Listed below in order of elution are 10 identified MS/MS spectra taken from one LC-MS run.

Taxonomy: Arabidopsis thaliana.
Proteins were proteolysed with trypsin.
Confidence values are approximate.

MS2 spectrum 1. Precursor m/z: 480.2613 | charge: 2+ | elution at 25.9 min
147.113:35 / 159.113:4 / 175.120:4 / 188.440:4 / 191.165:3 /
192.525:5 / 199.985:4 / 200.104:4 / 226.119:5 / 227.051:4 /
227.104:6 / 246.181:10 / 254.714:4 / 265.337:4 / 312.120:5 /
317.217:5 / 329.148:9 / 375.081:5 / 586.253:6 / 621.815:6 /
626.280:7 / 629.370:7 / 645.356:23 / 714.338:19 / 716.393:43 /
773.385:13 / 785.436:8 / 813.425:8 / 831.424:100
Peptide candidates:
  KDAAQEAVK - very strong
Modified residues: none; Cleavages seen: 6 of 8; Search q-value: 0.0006
Identified fragments:
147.113  y1
200.104  int AQ
226.119  b2-H2O
227.104  b2-NH3
246.181  y2
317.217  y3
329.148  int AQE
626.280  b6-NH3
645.356  y6
714.338  b7
716.393  y7
813.425  b8
831.424  y8

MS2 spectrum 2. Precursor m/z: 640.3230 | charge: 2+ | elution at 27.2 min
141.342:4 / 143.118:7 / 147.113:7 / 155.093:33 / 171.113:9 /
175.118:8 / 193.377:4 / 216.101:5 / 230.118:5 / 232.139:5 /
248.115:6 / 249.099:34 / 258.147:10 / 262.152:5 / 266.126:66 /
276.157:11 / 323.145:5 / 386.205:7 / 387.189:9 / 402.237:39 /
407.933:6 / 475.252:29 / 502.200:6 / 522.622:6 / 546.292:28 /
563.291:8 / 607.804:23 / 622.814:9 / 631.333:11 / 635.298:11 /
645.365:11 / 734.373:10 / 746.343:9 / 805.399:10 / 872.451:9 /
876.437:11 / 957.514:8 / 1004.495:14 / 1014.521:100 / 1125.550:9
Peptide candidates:
  HQGPSQVAAQEK - very strong
Modified residues: none; Cleavages seen: 8 of 11; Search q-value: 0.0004
Identified fragments:
143.118  int VA-CO
147.113  y1
171.113  int VA
216.101  int SQ
248.115  b2-H2O
249.099  b2-NH3
258.147  y2-H2O
266.126  b2
276.157  y2
323.145  b3
386.205  y3-H2O
387.189  y3-NH3
475.252  y4
546.292  y5
563.291  y11-NH3++
635.298  b6
645.365  y6
805.399  b8
876.437  b9
957.514  y9
1004.495  b10
1014.521  y10
1125.550  y11-NH3

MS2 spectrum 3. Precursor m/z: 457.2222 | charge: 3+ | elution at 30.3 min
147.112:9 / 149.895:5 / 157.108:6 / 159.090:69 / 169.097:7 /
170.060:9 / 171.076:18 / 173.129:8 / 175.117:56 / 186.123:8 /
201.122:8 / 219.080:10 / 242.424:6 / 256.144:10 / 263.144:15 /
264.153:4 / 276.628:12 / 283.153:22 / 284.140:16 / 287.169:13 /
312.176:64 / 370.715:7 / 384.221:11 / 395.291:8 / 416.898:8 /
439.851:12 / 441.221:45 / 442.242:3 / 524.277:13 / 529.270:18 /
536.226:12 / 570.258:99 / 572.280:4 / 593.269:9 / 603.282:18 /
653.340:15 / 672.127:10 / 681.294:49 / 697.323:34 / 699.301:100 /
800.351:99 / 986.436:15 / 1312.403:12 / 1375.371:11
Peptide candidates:
  KGTPWTEEEHR - very strong
Modified residues: none; Cleavages seen: 9 of 10; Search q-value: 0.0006
Identified fragments:
157.108  y1-H2O
159.090  Imm-W
169.097  b2-NH3
175.117  y1
186.123  b2
256.144  int PW-CO
276.628  y4-H2O++
284.140  int PW
287.169  b3
312.176  y2
384.221  b4
441.221  y3
570.258  y4
653.340  b6-H2O
681.294  y5-H2O
699.301  y5
800.351  y6
986.436  y7

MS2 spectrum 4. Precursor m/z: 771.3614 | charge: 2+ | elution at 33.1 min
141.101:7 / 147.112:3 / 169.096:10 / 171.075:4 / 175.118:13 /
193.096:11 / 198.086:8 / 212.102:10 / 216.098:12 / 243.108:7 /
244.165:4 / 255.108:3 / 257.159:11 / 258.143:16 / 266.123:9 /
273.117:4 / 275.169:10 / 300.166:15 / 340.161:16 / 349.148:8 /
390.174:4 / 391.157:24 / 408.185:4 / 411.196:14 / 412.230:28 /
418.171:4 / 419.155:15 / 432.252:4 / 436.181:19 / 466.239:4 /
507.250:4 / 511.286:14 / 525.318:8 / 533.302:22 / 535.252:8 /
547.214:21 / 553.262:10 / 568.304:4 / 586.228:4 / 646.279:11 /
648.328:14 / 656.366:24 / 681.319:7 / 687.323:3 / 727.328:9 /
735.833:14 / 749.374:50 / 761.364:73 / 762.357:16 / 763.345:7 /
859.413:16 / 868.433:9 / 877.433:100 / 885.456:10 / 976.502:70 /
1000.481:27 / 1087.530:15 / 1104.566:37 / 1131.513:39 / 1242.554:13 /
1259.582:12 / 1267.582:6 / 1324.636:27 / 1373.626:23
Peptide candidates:
  APNQMDQTMLHQK - very strong
Modified residues: none; Cleavages seen: 10 of 12; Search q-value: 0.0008
Identified fragments:
141.101  a2
147.112  y1
169.096  b2
257.159  y2-H2O
258.143  y2-NH3
275.169  y2
340.161  int PNQ
411.196  b4
412.230  y3
525.318  y4
586.228  int PNQMD
687.323  y11++
727.328  y12-NH3++
735.833  y12++
762.357  p-H2O++
868.433  y7-NH3
885.456  y7
1000.481  y8
1131.513  y9
1242.554  y10-NH3
1259.582  y10
1373.626  y11

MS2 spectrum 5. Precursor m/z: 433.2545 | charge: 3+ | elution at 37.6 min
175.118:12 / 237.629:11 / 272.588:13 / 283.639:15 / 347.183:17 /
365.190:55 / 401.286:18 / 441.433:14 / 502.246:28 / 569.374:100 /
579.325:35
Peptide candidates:
  HNLHLNPALIR - very strong
Modified residues: none; Cleavages seen: 5 of 10; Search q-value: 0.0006
Identified fragments:
175.118  y1
347.183  b3-H2O
365.190  b3
401.286  y3
502.246  b4
569.374  y5

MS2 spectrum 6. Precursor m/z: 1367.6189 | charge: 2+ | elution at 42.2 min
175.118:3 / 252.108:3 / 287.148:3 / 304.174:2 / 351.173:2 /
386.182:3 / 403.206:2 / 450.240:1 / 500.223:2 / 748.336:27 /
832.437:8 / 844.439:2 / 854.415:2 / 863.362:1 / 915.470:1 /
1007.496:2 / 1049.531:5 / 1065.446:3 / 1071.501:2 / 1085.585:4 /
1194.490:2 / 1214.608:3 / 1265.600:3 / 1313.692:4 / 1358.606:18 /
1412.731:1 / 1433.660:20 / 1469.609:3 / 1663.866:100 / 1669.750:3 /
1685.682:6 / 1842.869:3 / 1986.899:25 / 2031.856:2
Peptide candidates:
  FRVPSGYLESEFQETTDSGSNPMR - strong
Modified residues: none; Cleavages seen: 9 of 23; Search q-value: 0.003
Identified fragments:
175.118  y1
287.148  b2-NH3
304.174  b2
386.182  y3-NH3
403.206  y3
500.223  y4-NH3
748.336  y7
863.362  y8
1049.531  b9
1065.446  y10
1194.490  y11
1265.600  b11
1358.606  p-H2O++
1469.609  y13
1669.750  b14
1685.682  y15
1986.899  b17

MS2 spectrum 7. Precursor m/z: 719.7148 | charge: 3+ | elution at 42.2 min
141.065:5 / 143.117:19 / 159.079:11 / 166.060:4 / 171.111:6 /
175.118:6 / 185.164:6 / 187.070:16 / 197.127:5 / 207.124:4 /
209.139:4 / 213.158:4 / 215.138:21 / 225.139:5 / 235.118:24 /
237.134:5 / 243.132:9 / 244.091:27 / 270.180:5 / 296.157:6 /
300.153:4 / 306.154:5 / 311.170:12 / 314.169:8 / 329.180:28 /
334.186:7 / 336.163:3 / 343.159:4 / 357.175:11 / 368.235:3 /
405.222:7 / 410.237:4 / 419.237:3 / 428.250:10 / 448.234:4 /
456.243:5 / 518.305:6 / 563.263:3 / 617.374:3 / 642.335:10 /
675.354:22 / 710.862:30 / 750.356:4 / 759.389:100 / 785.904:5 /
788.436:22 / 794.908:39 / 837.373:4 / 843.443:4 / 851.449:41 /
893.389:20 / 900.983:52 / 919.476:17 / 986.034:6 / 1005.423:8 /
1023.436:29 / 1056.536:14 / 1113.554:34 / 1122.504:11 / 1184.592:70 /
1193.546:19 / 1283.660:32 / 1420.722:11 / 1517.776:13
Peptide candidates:
  GEGIVIAPHVAGHMLGGSIWR - very strong
Modified residues: none; Cleavages seen: 15 of 20; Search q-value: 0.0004
Identified fragments:
143.117  int GI-CO
171.111  int GI
175.118  y1
185.164  int IV-CO
187.070  b2
207.124  int PH-CO
209.139  int HV-CO
213.158  int IV
235.118  int PH
237.134  int HV
244.091  b3
270.180  int GIV
300.153  int EGI
306.154  int APH
329.180  a4
334.186  int PHV
357.175  b4
405.222  int APHV
419.237  int IAPH
428.250  a5
456.243  b5
642.335  y12++
675.354  y6
710.862  y13++
759.389  y14++
785.904  y15-H2O++
788.436  y7
794.908  y15++
851.449  y16++
900.983  y17++
919.476  y8
986.034  y19++
1056.536  y9
1113.554  y10
1184.592  y11
1283.660  y12
1420.722  y13
1517.776  y14

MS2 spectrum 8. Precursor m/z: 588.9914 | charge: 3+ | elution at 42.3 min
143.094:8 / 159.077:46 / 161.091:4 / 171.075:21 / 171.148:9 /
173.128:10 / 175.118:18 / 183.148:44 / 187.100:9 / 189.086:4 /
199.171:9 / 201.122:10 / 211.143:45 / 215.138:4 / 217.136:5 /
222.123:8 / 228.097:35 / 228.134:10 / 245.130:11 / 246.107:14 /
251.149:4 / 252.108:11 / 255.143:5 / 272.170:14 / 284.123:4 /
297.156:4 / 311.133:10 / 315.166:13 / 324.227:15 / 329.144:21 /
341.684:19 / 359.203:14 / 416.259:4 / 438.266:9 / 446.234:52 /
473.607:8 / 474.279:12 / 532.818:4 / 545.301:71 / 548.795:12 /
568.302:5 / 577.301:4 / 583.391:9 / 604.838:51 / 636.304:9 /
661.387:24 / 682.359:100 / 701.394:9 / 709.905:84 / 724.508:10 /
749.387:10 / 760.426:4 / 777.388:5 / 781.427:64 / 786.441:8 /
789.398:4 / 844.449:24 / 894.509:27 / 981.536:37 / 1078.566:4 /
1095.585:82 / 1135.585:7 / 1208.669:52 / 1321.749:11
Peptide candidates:
  SASTPLLNSLVHVSSPR - very strong
Modified residues: none; Cleavages seen: 15 of 16; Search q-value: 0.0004
Identified fragments:
159.077  b2
161.091  int ST-CO
171.075  int ST-H2O
173.128  int SL-CO
175.118  y1
183.148  int PL-CO
189.086  int ST
201.122  int SL
211.143  int PL
228.097  b3-H2O
228.134  int LN
246.107  b3
255.143  y2-NH3
272.170  y2
297.156  int LNS-H2O
315.166  int LNS
324.227  int PLL
329.144  b4-H2O
341.684  y6++
359.203  y3
438.266  int PLLN
446.234  y4
545.301  y5
604.838  y11++
682.359  y6
701.394  y13-NH3++
709.905  y13++
760.426  y14++
781.427  y7
894.509  y8
981.536  y9
1078.566  y10-NH3
1095.585  y10
1208.669  y11
1321.749  y12

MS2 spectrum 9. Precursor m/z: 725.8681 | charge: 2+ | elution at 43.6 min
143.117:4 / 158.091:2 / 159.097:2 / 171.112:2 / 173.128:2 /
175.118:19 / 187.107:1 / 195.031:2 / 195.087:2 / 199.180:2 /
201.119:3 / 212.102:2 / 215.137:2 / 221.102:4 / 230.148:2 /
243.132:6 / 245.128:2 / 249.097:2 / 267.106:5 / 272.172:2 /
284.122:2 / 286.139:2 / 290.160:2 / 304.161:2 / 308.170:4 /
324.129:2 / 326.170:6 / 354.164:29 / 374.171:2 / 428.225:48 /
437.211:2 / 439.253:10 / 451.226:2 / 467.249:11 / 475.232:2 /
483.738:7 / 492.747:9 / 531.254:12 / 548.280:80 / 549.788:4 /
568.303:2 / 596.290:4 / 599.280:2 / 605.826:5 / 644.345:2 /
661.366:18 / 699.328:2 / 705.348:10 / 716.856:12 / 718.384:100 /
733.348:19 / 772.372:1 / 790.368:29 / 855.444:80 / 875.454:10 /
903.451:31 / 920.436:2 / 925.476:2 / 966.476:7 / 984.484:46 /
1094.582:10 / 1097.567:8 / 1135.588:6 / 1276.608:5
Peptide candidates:
  (-17.03)-QELLEHGLPFER - very strong
Modified residues: cyclisation to pyroglutamate on the N-terminus; Cleavages seen: 10 of 11; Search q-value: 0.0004
Identified fragments:
143.117  int GL-CO
158.091  y1-NH3
171.112  int GL
175.118  y1
195.087  int HG
215.137  int EL-CO
243.132  int EL
245.128  int PF
249.097  int EH-H2O
267.106  int EH
304.161  y2
308.170  int HGL
324.129  int EHG
326.170  a3
354.164  b3
374.171  int PFE
428.225  y7++
437.211  int LEHG
439.253  a4
451.226  y3
467.249  b4
483.738  y8-H2O++
492.747  y8++
531.254  y4-NH3
548.280  y4
596.290  b5
605.826  y10++
661.366  y5
705.348  a6
716.856  p-H2O++
718.384  y6
733.348  b6
790.368  b7
855.444  y7
875.454  a8
903.451  b8
966.476  y8-H2O
984.484  y8
1097.567  y9
1276.608  b11

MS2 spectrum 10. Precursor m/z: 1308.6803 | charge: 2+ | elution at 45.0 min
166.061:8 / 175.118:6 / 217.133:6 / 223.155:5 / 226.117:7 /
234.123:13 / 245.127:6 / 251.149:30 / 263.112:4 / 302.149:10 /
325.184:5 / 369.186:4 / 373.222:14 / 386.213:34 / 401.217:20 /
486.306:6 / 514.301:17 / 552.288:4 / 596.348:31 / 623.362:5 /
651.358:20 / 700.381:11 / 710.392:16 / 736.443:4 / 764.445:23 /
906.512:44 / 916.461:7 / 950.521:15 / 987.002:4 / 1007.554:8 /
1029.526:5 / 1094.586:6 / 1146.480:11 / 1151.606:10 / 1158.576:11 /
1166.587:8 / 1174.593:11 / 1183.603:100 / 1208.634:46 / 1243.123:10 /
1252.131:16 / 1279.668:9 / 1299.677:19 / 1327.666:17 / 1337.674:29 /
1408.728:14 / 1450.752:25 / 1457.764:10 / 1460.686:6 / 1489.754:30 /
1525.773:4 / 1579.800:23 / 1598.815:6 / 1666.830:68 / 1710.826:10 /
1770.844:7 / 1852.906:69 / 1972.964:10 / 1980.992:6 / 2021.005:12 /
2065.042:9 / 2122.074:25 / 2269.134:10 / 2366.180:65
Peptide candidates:
  LHPFGVLWSELEGGSTPVNPLPNR - very strong
Modified residues: none; Cleavages seen: 20 of 23; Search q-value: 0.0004
Identified fragments:
175.118  y1
217.133  int PF-CO
223.155  a2
245.127  int PF
251.149  b2
302.149  int PFG
325.184  int NPL
369.186  y3-NH3
386.213  y3
401.217  int PFGV
514.301  int PFGVL
552.288  b5
596.348  y5
623.362  a6
651.358  b6
700.381  int PFGVLW
710.392  y6
736.443  a7
764.445  b7
906.512  y8
950.521  b8
1007.554  y9
1094.586  y10
1151.606  y11
1166.587  b10
1174.593  y22-H2O++
1183.603  y22++
1208.634  y12
1243.123  y23-H2O++
1252.131  y23++
1279.668  b11
1299.677  p-H2O++
1337.674  y13
1408.728  b12
1450.752  y14
1579.800  y15
1666.830  y16
1710.826  b16
1852.906  y17
2021.005  b19
2065.042  y19
2122.074  y20
2269.134  y21
2366.180  y22